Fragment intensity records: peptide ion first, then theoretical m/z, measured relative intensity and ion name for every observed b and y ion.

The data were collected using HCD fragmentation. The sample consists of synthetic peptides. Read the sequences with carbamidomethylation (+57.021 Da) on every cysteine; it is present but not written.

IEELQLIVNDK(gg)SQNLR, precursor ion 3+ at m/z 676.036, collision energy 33
175.12 370 y1
243.13 989 b2
288.20 120 y2
372.18 420 b3
402.25 200 y3
485.26 130 b4
530.30 220 y4
544.78 200 y8^2
594.31 310 y9^2
613.32 310 b5
617.34 619 y5
726.40 170 b6
827.97 110 y13^2
859.47 420 y6
974.50 410 y7
1088.54 869 y8
1187.61 999 y9
1300.70 420 y10
1413.78 210 y11

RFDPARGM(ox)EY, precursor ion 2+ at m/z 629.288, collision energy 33
182.08 50 y1
304.18 20 b2
372.20 40 b6^2
400.71 10 b7^2
419.20 999 b3
516.26 90 b4
538.75 30 b9^2
587.29 30 b5
839.37 320 y7
1101.47 10 y9

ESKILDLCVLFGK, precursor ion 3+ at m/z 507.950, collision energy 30
147.11 170 y1
204.13 500 y2
282.18 30 y5^2
345.18 20 b3
351.20 829 y3
362.20 180 y6^2
418.74 30 y7^2
458.26 120 b4
464.29 929 y4
563.36 999 y5
571.34 50 b5
686.37 300 b6
723.39 799 y6
799.46 110 b7
836.47 110 y7
951.50 50 y8
959.49 80 b8

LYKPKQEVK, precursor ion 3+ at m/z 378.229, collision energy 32
147.11 180 y1
246.18 150 y2
364.72 140 y6^2
375.22 50 y3
428.77 130 y7^2
503.28 150 y4
510.30 50 y8^2
631.38 120 y5
728.43 999 y6
856.53 20 y7

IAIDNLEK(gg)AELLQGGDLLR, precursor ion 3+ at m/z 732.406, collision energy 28
175.12 80 y1
185.13 290 b2
288.20 60 y2
298.21 60 b3
379.71 80 y7^2
401.29 80 y3
413.24 60 b4
436.25 70 y8^2
516.31 30 y4
527.28 90 b5
541.80 10 b9^2
557.32 30 y10^2
573.34 140 y5
606.32 100 b10^2
630.36 999 y6
640.37 120 b6
662.86 120 b11^2
713.90 100 y12^2
719.40 50 b12^2
758.42 789 y7
769.41 130 b7
778.43 90 y13^2
783.43 40 b13^2
834.97 60 y14^2
840.45 10 b15^2
871.50 400 y8
891.99 70 y15^2
949.50 160 y16^2
954.51 10 b17^2
984.58 170 y9
1006.04 130 y17^2
1011.55 50 b8
1041.56 70 y18^2
1082.58 30 b9
1113.63 90 y10
1184.66 100 y11
1211.63 100 b10
1324.71 80 b11
1426.80 30 y12
1437.79 30 b12

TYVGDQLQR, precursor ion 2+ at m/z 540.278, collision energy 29
175.12 60 y1
265.12 480 b2
303.18 40 y2
364.19 30 b3
408.22 70 y7^2
416.26 50 y3
489.75 20 y8^2
544.32 160 y4
659.35 90 y5
716.37 859 y6
815.44 999 y7
978.50 30 y8

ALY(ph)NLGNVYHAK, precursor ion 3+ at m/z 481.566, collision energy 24
147.11 150 y1
185.13 200 b2
218.15 70 y2
309.17 200 y5^2
355.21 220 y3
366.20 190 y6^2
394.71 80 y7^2
428.16 50 b3
518.27 999 y4
542.20 849 b4
613.27 160 b10^2
617.34 509 y5
629.78 789 y10^2
655.29 250 b5
686.33 290 y11^2
712.31 250 b6
731.38 480 y6
788.40 290 y7
826.35 400 b7

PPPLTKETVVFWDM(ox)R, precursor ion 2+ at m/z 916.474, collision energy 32
175.12 162 y1
195.11 122 b2
322.15 310 y2
405.25 67 b4
437.18 27 y3
506.30 27 b5
634.39 67 b6
770.33 67 y5
819.42 203 y13^2
829.42 27 b14^2
867.95 999 y14^2
869.40 67 y6
963.55 40 b9
968.47 40 y7
1062.62 27 b10
1069.51 67 y8
1198.56 122 y9
1326.65 67 y10
1427.70 81 y11
1510.79 95 b13
1540.78 27 y12
1637.84 149 y13

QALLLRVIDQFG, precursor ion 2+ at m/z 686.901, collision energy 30
200.10 622 b2
223.11 999 y2
313.19 508 b3
511.82 147 b9^2
834.45 262 y7
907.61 410 b8
947.53 508 y8
1022.64 672 b9
1060.61 459 y9
1150.69 508 b10
1173.70 639 y10

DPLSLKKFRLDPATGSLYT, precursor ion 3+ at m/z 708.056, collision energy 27
120.07 180 y1
213.09 30 b2
283.13 400 y2
326.17 20 b3
413.20 30 b4
526.29 10 b5
599.87 30 b10^2
654.38 20 b6
657.38 100 b11^2
741.43 60 b13^2
791.95 40 b14^2
820.46 90 b15^2
855.48 250 y15^2
863.98 460 b16^2
920.52 999 b17^2
1002.05 190 b18^2
1198.73 10 b10
1313.76 50 b11

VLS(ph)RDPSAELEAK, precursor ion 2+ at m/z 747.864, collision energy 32
147.11 430 y1
213.16 40 b2
218.15 999 y2
347.19 230 y3
460.28 260 y4
480.24 10 y9^2
518.23 30 b9^2
558.29 50 y10^2
574.77 10 b10^2
589.32 70 y5
651.29 50 b5
660.36 30 y6
747.39 20 y7
844.44 320 y8
906.41 20 b8
959.47 40 y9
1035.45 70 b9
1148.53 20 b10
1277.58 20 b11

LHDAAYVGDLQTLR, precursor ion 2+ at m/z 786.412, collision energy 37
175.12 290 y1
251.15 999 b2
288.20 60 y2
366.18 519 b3
389.25 60 y3
414.21 30 b8^2
437.21 150 b4
508.25 160 b5
517.31 50 y4
630.39 789 y5
671.31 70 b6
729.87 40 y13^2
745.42 50 y6
770.38 20 b7
802.44 380 y7
901.51 320 y8
942.43 20 b9
1064.57 450 y9
1135.61 340 y10
1206.65 490 y11
1321.67 699 y12